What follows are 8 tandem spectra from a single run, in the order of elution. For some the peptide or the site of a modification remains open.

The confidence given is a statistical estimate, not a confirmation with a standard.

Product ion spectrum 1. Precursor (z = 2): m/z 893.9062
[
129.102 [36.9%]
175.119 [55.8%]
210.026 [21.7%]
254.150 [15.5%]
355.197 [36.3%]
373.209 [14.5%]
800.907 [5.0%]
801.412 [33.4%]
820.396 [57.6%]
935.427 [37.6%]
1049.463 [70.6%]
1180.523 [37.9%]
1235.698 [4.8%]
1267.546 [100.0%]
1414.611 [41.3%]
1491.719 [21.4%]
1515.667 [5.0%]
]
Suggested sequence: ATVTFSMNN[Deamidated]SEMNAIR (high, 95%)
Elemental formula: C73H119N21O27S2; Bonds covered: 8 of 15
Labelled peaks: 175.119 is y1, 254.150 is b3-H2O, 355.197 is b4-H2O, 373.209 is b4, 820.396 is y7, 935.427 is y8, 1049.463 is y9, 1180.523 is y10, 1267.546 is y11, 1414.611 is y12, 1515.667 is y13

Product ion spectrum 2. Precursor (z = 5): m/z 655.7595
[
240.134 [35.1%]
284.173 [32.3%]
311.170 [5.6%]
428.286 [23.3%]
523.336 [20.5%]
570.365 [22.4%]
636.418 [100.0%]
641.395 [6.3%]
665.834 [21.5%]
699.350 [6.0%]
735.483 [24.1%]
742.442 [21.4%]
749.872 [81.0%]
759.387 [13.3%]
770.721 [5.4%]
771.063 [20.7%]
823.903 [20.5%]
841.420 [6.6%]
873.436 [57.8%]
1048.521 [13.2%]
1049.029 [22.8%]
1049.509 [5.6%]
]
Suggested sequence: LGRPVLVGTATIETSEHMSNLLKKEGIDHK selected as M+1 (low, 60%)
Labelled peaks: 284.173 is y2, 523.336 is b5, 636.418 is b6, 699.350 is y18+++, 735.483 is b7, 770.721 is y20+++, 771.063 is y20+++ isotope, 1048.521 is y18++, 1049.029 is y18++ isotope

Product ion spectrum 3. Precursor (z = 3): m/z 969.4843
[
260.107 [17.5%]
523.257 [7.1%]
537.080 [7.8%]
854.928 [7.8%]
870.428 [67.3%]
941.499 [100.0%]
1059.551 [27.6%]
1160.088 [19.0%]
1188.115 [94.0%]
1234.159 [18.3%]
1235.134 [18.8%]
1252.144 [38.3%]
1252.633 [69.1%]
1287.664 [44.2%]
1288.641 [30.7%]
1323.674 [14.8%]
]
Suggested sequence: GAMAAQGSLYLNSARPMVSENGNSPLLR selected as M+2 (low, 55%)
Labelled peaks: 260.107 is b3, 1059.551 is y19++, 1188.115 is y22++, 1252.144 is y23++, 1287.664 is y24++

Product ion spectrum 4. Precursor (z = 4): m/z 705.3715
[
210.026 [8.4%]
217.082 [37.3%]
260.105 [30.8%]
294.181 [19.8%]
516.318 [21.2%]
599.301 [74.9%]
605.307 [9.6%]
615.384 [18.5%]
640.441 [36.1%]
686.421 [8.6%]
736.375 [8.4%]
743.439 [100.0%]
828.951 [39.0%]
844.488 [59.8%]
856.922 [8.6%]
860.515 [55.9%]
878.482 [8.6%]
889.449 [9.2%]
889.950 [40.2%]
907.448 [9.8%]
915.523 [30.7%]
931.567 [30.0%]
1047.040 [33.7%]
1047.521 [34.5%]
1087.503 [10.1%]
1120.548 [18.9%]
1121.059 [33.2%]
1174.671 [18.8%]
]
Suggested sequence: HAWLLEHERDLATASTAATGAVELVR selected as M+1 (high, 90%)
Elemental formula: C123H197N37O39; Bonds covered: 7 of 25
Labelled peaks: 516.318 is y4, 615.384 is y5, 686.421 is y6, 736.375 is b12++, 743.439 is y7, 844.488 is y8, 856.922 is b15-H2O++, 907.448 is b16-H2O++, 915.523 is y9

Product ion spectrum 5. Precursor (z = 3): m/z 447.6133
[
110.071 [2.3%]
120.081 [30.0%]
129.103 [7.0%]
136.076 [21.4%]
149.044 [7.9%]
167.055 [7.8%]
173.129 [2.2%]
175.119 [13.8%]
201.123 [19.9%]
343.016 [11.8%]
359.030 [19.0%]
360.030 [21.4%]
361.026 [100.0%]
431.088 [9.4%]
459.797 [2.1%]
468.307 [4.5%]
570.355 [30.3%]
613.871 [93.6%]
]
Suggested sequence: ISGFPIRLPALR selected as M+1 (high, 90%)
Elemental formula: C63H106N18O14; Bonds covered: 4 of 11
Labelled peaks: 120.081 is immonium F, 173.129 is a2, 175.119 is y1, 201.123 is b2, 459.797 is y8-NH3++, 468.307 is y8++, 570.355 is y10++, 613.871 is y11++

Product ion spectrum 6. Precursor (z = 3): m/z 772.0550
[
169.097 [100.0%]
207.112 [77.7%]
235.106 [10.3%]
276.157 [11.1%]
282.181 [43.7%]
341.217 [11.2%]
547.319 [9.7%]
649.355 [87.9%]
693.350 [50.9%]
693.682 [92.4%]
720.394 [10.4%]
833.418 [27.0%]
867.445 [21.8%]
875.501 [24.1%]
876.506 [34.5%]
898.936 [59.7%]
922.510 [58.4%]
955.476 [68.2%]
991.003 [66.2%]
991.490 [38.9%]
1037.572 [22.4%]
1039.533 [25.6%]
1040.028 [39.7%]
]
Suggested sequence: FSPALMNYVDHGLFAPYIEK selected as M+2 (very high, 99%)
Elemental formula: C110H158N24O29S; Bonds covered: 10 of 19
Labelled peaks: 169.097 is int(PA), 207.112 is a2, 235.106 is b2, 276.157 is y2, 282.181 is int(PAL), 649.355 is y5, 693.350 is y18+++, 693.682 is y18+++ isotope, 720.394 is y6, 833.418 is y14++, 867.445 is y7, 898.936 is y15++, 955.476 is y16++, 991.003 is y17++, 1037.572 is y9, 1039.533 is y18++, 1040.028 is y18++ isotope

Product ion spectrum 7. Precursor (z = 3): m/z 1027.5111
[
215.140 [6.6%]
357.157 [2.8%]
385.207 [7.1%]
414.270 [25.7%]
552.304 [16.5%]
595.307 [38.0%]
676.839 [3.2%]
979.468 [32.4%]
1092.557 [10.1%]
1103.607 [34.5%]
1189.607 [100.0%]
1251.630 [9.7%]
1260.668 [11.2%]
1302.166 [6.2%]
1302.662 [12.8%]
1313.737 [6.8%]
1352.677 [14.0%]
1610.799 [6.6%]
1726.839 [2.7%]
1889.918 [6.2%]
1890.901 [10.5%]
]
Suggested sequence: LTC[Carbamidomethyl]TPGITHFLQVEEYPLGDFDDIVAK selected as M+2 (low, 60%)
Labelled peaks: 215.140 is b2, 357.157 is b3-H2O, 595.307 is y11++, 676.839 is y12++, 979.468 is y9, 1092.557 is y10, 1189.607 is y11, 1302.166 is y23++, 1302.662 is y23++ isotope, 1352.677 is y12, 1726.839 is b15, 1889.918 is b16

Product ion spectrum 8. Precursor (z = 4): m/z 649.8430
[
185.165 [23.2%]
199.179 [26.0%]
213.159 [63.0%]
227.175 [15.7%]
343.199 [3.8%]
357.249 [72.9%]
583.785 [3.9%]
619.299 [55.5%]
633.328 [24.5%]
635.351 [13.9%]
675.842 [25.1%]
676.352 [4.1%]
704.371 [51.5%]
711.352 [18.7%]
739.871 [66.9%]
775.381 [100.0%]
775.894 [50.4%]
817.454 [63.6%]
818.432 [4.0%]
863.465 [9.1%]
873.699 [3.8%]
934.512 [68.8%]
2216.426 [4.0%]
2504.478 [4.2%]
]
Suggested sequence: N[Deamidated]GRNHKESIEALQALADLFMPIK (low, 55%); alternatively NGRN[Deamidated]HKESIEALQALADLFMPIK (very low, 15%)
The fragments leave the site open.
Labelled peaks for the leading candidate: 357.249 is y3, 583.785 is b10++, 619.299 is b11++, 635.351 is y5, 675.842 is b12++, 739.871 is b13++, 775.381 is b14++, 863.465 is y7, 934.512 is y8

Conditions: The sample was obtained from Pseudomonas putida KT2440. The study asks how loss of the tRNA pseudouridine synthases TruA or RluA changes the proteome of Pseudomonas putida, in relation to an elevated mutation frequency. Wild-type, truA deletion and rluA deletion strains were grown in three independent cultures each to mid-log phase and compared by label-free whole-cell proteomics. Sample conditions: strain: PaW85 (KT2440 isogenic); material: whole cells; genotype: rluA deletion; medium: M9 glucose + casamino acids; time: mid-log phase. Peptides were produced with trypsin as the protease. Instrument = LTQ Orbitrap XL.